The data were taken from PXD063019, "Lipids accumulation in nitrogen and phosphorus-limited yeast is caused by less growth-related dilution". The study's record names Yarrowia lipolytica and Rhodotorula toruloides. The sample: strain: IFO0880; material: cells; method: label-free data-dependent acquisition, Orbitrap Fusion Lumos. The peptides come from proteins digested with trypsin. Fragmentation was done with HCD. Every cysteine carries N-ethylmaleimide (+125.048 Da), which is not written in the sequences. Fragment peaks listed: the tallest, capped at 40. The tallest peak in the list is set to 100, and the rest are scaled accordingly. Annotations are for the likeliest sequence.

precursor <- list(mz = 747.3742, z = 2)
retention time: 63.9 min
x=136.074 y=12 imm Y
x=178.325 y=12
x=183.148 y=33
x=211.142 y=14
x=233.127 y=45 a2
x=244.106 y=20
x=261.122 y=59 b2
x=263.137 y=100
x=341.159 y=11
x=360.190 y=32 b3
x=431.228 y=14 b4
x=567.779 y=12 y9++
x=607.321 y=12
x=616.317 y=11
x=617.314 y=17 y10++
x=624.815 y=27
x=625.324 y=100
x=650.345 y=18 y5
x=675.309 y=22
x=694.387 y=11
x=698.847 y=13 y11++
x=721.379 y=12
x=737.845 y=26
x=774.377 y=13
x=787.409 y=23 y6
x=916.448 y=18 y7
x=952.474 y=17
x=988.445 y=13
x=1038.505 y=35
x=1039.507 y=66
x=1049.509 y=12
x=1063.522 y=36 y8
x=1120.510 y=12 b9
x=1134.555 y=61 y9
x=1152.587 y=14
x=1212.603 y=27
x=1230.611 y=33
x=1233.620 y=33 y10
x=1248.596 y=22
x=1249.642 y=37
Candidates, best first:
* PYVAFEHFEQVK [99%]
Calculated monoisotopic mass: 1492.7351 Da; Mass error: -0.8 ppm; Share of listed intensity explained: 37%; Backbone bonds with an ion: 8 of 11; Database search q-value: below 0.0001; Protein: HAD-like domain-containing protein (FGENESH: predicted gene_16.98, A0A0K3CV83); Protein positions: 219-230; Protein's organism: Rhodotorula toruloides; Cleavage: one end was not made by the enzyme